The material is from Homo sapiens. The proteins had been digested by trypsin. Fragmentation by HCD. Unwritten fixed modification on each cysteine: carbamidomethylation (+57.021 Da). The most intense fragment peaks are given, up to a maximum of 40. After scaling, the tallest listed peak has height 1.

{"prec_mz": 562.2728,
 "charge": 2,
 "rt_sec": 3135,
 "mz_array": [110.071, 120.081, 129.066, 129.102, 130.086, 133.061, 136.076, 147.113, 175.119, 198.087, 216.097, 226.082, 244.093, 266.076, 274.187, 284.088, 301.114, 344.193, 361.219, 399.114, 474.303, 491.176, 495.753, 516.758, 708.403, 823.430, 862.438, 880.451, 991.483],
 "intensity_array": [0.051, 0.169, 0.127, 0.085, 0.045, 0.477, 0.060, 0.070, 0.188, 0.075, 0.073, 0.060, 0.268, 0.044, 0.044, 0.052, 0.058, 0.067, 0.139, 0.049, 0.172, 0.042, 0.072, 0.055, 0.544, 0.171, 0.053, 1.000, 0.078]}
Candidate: N[Deamidated]QGDFSLSVR (prob. 60%); or NQ[Deamidated]GDFSLSVR (prob. 40%)
The peaks do not settle the modification site.
Measured neutral mass: 1122.531 Da
Fragment assignments under the best match:
y1 +R: 175.119
y2 +V: 274.187
y3 +S: 361.219
y4 +L: 474.303
y6 +FS: 708.403
y7 +D: 823.430
y8 +G: 880.451
b2 +N[Deamidated]Q: 244.093
b3 +G: 301.114
y3-17: 344.193
y8-18: 862.438
y9-17: 991.483
y9-18^2: 495.753
b2-18: 226.082
b3-17: 284.088
b4-17: 399.114
a2: 216.097
immonium F: 120.081